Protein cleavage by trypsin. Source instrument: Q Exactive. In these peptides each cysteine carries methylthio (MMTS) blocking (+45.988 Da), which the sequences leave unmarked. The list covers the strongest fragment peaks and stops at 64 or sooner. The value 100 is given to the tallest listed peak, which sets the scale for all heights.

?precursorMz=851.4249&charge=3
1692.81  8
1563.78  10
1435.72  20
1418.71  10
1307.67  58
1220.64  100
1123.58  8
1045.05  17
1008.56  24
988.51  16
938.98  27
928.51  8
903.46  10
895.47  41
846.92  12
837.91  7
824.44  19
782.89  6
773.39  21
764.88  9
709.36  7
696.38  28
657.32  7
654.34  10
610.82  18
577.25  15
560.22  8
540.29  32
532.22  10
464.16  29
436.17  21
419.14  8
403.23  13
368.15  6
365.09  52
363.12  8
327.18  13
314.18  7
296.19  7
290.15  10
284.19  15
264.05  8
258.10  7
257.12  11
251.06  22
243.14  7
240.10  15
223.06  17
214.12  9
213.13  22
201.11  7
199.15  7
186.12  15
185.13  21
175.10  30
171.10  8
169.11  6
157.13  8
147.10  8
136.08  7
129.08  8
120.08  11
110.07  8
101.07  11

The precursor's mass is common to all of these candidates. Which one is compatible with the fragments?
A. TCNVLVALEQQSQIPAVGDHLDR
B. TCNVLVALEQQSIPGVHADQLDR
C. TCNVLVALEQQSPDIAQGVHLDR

Select C (TCNVLVALEQQSPDIAQGVHLDR). b and y ions that find a matching peak: 18 for A, 17 for B and 22 for C.

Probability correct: 99%
Fragment ions: imm Q 101.07, imm H 110.07, internal-NV-CO 186.12, internal-NV 214.12, a2 223.06, internal-LE 243.14, internal-QQ 257.12, internal-CN 264.05, internal-LVA 284.19, y2 290.15, internal-CNV 363.12, b3 365.09, y3 403.23, a4 436.17, b4 464.16, y4 540.29, b5-NH3 560.22, b5 577.25, y11^2+ 610.82, y12^2+ 654.34, y6 696.38, y13-H2O^2+ 709.36, y14-H2O^2+ 773.39, y7 824.44, y15-H2O^2+ 837.91, y15^2+ 846.92, y8 895.47, y16^2+ 903.46, y17^2+ 938.98, y18^2+ 988.51, y9 1008.56, y19^2+ 1045.05, y10 1123.58, y11 1220.64, y12 1307.67, y13-NH3 1418.71, y13 1435.72, y14 1563.78